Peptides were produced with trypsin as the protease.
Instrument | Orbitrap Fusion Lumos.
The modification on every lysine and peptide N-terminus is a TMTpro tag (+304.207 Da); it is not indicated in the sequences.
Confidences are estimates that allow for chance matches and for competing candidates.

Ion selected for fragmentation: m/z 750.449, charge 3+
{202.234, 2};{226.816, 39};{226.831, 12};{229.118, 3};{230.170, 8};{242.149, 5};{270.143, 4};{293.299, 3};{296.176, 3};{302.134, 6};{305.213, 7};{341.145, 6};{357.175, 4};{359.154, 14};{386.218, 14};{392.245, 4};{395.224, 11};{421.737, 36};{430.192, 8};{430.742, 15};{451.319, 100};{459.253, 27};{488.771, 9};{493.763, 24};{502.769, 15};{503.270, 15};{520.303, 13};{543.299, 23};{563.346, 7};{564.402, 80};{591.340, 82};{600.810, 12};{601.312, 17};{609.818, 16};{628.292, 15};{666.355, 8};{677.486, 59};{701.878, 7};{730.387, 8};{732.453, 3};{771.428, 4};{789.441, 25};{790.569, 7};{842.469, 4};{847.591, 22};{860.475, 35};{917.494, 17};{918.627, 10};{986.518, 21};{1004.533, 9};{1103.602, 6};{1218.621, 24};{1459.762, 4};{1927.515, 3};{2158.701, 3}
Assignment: SQAPTAGSVDLAGILLK (secure, 99%)
Calculated mass: 2248.3288 Da | Share of listed intensity explained: 61% | Bond coverage: 15 of 16 | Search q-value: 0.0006 | Cleavage: one end was not made by the enzyme
Peak assignments: 229.118 [internal DL]; 242.149 [internal LAG]; 270.143 [internal APT]; 302.134 [internal SVD]; 305.213 [whole tag]; 357.175 [internal DLAG]; 359.154 [internal GSVD]; 392.245 [b1]; 451.319 [y1]; 520.303 [b2]; 563.346 [a3]; 564.402 [y2]; 591.340 [b3]; 677.486 [y3]; 771.428 [b5-H2O]; 789.441 [b5]; 790.569 [y4]; 842.469 [b6-H2O]; 847.591 [y5]; 860.475 [b6]; 917.494 [b7]; 918.627 [y6]; 986.518 [b8-H2O]; 1004.533 [b8]; 1103.602 [b9]; 1218.621 [b10]; 1459.762 [b13]